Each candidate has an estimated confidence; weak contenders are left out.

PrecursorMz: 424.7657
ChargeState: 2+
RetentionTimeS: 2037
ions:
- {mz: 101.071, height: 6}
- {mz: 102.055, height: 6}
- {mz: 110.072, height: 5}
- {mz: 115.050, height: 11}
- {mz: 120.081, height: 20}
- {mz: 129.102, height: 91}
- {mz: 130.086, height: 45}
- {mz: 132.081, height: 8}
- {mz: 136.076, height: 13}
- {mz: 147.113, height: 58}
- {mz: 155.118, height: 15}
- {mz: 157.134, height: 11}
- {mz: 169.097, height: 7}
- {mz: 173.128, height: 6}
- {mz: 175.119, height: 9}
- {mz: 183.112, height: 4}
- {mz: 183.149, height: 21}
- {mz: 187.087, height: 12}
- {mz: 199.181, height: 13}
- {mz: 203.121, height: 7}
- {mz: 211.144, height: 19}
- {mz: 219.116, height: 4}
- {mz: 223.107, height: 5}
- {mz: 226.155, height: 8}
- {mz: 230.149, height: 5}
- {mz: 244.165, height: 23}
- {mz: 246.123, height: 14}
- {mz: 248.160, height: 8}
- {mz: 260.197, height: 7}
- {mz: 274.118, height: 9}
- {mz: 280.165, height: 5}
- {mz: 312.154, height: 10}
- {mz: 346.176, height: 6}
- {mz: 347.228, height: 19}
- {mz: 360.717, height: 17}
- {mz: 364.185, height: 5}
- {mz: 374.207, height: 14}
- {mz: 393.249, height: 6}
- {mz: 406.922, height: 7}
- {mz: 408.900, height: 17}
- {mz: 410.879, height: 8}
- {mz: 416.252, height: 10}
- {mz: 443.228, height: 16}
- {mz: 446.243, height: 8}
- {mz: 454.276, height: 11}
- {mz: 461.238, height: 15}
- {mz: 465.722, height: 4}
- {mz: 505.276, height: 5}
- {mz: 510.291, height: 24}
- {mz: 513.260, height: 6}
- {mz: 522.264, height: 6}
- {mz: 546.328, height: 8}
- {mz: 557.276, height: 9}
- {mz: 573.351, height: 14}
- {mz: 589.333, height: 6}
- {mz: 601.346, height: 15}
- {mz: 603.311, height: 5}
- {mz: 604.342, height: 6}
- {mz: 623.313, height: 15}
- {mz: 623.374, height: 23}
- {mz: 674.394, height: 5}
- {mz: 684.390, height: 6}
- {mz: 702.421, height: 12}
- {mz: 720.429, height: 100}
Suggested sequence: KPLYSLK, confident
Mods: none
Molecular formula: C41H69N9O10
Share of listed intensity explained: 52%
Bonds covered: 6 of 6
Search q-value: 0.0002
Neutral mass: 847.517 Da
Order taken from the database: none
Assignments: y(6) = 720.43; y(1)-H2O = 129.10; y(1) = 147.11; y(1)-NH3 = 130.09; y(4) = 510.29; y(5) = 623.37; y(3) = 347.23; y(6)++ = 360.72; int. PLYS = 461.24; int. PLY = 374.21; Y immonium = 136.08; b(6) = 702.42; precursor-NH3++ = 416.25; b(2) = 226.16; y(2) = 260.20; b(5) = 589.33; int. LYS-H2O = 346.18; int. LYS = 364.19

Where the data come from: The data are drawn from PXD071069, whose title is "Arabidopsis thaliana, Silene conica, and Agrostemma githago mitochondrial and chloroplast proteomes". Recorded for this sample: organism: Arabidopsis thaliana; strain: Col-0; material: purified chloroplasts from rosette leaves; time: about 9 weeks after sowing; medium: potting mix, short day (10 h light); extract: PreOmics iST lysis, S-trap tryptic digest. The enzyme used for digestion was trypsin. The instrument in this experiment was Q Exactive HF; ions were fragmented by HCD.